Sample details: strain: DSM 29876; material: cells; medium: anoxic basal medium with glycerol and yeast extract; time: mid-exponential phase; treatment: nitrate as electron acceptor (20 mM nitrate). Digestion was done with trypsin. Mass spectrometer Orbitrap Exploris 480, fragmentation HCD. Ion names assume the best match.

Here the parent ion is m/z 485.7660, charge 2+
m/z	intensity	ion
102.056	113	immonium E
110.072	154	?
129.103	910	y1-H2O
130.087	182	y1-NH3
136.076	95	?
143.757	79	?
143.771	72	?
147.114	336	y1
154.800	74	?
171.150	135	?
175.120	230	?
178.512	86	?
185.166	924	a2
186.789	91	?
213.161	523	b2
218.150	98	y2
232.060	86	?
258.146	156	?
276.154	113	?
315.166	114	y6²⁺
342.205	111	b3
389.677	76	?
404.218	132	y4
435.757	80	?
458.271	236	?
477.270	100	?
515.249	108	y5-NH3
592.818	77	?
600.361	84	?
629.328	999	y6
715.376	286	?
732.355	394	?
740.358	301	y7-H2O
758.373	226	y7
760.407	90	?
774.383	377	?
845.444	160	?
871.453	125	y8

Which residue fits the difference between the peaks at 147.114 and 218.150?
Peak-to-peak difference 71.036; matches alanine (A), residue mass 71.037.

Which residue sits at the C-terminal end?
The residue is lysine (K).

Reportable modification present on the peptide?
No, nothing to report.

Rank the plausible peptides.
VLEPQGEAK (confident)

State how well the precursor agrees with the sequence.
Referenced to the computed m/z of 485.7638, the error is +4.5 ppm.

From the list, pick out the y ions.
y1, y2, y4, y6, y7 and y8.

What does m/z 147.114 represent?
For m/z 147.114, the assignment is y1: the last residue (K), charge 1+.